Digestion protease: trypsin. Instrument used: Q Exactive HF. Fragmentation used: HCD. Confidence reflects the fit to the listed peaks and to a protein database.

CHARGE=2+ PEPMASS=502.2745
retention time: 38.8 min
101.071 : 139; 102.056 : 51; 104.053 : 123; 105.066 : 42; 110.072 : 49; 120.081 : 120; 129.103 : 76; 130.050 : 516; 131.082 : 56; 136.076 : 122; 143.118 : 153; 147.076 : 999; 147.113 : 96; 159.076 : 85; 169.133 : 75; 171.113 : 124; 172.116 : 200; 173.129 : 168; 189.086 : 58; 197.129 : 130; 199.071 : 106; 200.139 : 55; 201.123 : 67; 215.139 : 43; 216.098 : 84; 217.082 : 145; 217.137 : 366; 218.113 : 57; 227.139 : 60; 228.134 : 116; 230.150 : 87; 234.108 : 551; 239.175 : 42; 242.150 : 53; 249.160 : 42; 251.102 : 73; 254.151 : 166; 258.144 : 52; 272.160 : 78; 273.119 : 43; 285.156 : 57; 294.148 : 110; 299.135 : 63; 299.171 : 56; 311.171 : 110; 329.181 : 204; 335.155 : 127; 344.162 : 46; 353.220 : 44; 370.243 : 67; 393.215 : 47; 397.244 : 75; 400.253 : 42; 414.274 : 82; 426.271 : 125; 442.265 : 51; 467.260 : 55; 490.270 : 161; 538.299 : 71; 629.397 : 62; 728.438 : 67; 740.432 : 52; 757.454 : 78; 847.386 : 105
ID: ASLGLGGITSQ [secure]
PTMs: none
Chemical formula: C42H74N12O16
Theoretical neutral mass: 1002.5346 Da
Error: -0.1 ppm
Explained intensity: 58%
Bonds covered: 7 of 10
Specificity: one end was not made by the enzyme
Order not fixed by the main ion series: A1-S2, G6-I8
Peaks accounted for:
| m/z | ion |
|---|---|
| 147.076 | y1 |
| 234.108 | y2 |
| 335.155 | y3 |
| 159.076 | b2 |
| 272.160 | b3 |
| 329.181 | b4 |
| 442.265 | b5 |
| 130.050 | y1-NH3 |
| 216.098 | y2-H2O |
| 217.082 | y2-NH3 |
| 254.151 | b3-H2O |
| 311.171 | b4-H2O |
| 538.299 | b7-H2O |
| 131.082 | a2 |
| 414.274 | a5 |
| 143.118 | int LG-CO |
| 171.113 | int LG |
| 173.129 | int SL-CO |
| 189.086 | int TS |
| 197.129 | int IT-H2O |
| 201.123 | int SL |
| 215.139 | int IT |
| 228.134 | int GLG |
| 258.144 | int SLG |
| 285.156 | int GLGG |
| 101.071 | Imm-Q |